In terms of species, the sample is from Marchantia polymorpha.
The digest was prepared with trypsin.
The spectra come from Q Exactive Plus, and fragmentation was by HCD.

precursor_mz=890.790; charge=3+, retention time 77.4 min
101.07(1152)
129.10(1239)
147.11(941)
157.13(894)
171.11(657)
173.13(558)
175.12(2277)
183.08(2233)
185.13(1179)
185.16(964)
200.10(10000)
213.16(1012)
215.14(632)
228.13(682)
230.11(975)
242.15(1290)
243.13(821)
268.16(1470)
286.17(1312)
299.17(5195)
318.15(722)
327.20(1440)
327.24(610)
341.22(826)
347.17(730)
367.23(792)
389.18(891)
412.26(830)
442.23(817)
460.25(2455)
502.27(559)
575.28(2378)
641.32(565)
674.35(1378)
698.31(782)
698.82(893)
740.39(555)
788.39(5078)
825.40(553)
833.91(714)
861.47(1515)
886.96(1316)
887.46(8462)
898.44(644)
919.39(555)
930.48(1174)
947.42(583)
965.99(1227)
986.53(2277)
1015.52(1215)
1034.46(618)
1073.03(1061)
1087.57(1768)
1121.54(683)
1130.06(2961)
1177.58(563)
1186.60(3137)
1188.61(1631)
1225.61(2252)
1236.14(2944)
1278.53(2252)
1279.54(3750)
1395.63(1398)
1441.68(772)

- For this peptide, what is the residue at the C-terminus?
  Arginine, written R.

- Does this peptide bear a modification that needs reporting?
  No, none to report.

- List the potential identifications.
  AQVLNDVASPTKEETTVVNVDLGDR, probability 99%

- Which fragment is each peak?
  * 101.07 = imm Q
* 171.11 = internal VA
* 175.12 = y1
* 183.08 = b2-NH3
* 185.16 = internal VL-CO
* 200.10 = b2
* 213.16 = internal VL
* 228.13 = internal QV
* 299.17 = b3
* 327.20 = internal VLN
* 341.22 = internal QVL
* 347.17 = y3
* 412.26 = b4
* 442.23 = internal VLND
* 460.25 = y4
* 575.28 = y5
* 641.32 = b6
* 674.35 = y6
* 740.39 = b7
* 788.39 = y7
* 833.91 = b16-H2O++
* 886.96 = y16++
* 887.46 = y8
* 930.48 = y17++
* 965.99 = y18++
* 986.53 = y9
* 1015.52 = y19++
* 1073.03 = y20++
* 1087.57 = y10
* 1121.54 = y21-NH3++
* 1130.06 = y21++
* 1186.60 = y22++
* 1188.61 = y11
* 1236.14 = y23++

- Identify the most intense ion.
  Ion: b2. m/z: 200.10. Corresponds to the first 2 residues (AQ), charge 1+.